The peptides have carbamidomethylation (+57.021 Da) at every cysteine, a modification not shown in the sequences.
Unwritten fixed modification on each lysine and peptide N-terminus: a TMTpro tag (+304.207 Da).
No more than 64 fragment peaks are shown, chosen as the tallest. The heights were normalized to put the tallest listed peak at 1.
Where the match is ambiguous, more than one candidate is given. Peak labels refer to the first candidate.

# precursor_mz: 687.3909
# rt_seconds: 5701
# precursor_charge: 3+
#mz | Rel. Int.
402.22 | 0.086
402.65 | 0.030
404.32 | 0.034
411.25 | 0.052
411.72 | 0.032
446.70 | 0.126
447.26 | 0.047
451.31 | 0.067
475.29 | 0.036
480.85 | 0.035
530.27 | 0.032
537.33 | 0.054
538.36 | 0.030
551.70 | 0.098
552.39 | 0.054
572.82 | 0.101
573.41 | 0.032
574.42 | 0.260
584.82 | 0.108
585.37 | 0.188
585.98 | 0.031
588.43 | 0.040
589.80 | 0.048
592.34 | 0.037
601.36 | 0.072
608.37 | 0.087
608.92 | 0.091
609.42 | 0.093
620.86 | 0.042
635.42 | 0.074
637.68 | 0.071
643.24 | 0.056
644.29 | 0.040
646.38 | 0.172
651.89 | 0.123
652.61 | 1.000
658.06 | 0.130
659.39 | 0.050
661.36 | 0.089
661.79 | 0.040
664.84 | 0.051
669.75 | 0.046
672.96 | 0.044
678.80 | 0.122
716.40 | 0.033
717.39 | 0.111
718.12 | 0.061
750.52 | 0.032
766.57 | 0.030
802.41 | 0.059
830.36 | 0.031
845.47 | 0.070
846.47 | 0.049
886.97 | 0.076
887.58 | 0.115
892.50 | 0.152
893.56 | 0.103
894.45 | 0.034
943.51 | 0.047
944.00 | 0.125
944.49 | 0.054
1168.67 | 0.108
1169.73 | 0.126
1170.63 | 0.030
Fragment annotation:
530.27,y4
551.70,b9^2
574.42,b3-H2O
584.82,y10^2
592.34,b3
601.36,y5
608.37,b10^2
672.96,b11^2
716.40,y6
750.52,b5
845.47,y7
846.47,y7+i
892.50,b7
893.56,b7+i
944.00,b16^2
1168.67,y10
ID: SLSGTAAPLLEDAELLR, good, 90%
Mods: only the fixed ones
Chemical formula: C84[13C]7H155N21[15N]2O30
Mass error: +1.1 ppm
Explained intensity: 25%
Cleavages seen: 9 of 16
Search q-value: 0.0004
From protein: Thioesterase in siderophore biosynthesis gene cluster (KY5_7833c, A0A291QMA2)
Location: 151-167
Species: Streptomyces formicae
Neutral mass: 2059.151 Da

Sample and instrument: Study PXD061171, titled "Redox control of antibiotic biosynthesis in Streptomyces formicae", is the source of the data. The biological source of the sample is Streptomyces formicae. Experimental condition: material: whole-cell biomass; medium: SFM agar; time: 5 days growth. Proteins were proteolysed with trypsin. The mass spectrometer used was Orbitrap Eclipse, with CID as the fragmentation method. Expect fragment mass errors of up to 0.5 m/z.